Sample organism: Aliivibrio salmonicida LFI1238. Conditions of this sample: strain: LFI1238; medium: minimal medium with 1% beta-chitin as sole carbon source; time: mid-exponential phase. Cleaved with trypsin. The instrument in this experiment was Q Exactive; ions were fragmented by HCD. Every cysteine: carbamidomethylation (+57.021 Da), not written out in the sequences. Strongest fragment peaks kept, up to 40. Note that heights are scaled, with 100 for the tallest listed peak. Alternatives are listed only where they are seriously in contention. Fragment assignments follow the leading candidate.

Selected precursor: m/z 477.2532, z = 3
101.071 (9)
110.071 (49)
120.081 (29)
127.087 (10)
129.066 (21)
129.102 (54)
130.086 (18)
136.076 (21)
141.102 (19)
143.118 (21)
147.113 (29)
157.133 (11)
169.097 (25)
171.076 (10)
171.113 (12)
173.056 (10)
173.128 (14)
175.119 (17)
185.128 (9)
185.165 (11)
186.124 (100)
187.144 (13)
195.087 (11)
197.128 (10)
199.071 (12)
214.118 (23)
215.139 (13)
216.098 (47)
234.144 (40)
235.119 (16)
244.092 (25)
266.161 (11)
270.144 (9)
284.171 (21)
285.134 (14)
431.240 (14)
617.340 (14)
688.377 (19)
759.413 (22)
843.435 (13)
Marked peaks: y1+ 147.113 | y2+ 284.171 | y3+ 431.240 | y5+ 617.340 | y6+ 688.377 | y7+ 759.413 | b2+ 216.098 | y1-H2O+ 129.102 | y1-NH3+ 130.086 | y2-H2O+ 266.161 | b2-NH3+ 199.071 | internal DGA 244.092 | Imm-H 110.071 | Imm-F 120.081
Candidate: TNVDGALAASVFHK
Confidence: high
Modified residues: none
Elemental formula: C63H100N18O20
Calculated mass: 1428.7361 Da
Error: +1.1 ppm
Explained intensity: 43%
Cleavages seen: 7 of 13
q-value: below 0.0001
Source protein: Imidazole glycerol phosphate synthase subunit HisF (hisF, B6EJ93)
Position in protein: 223-236
Neutral mass: 1428.738 Da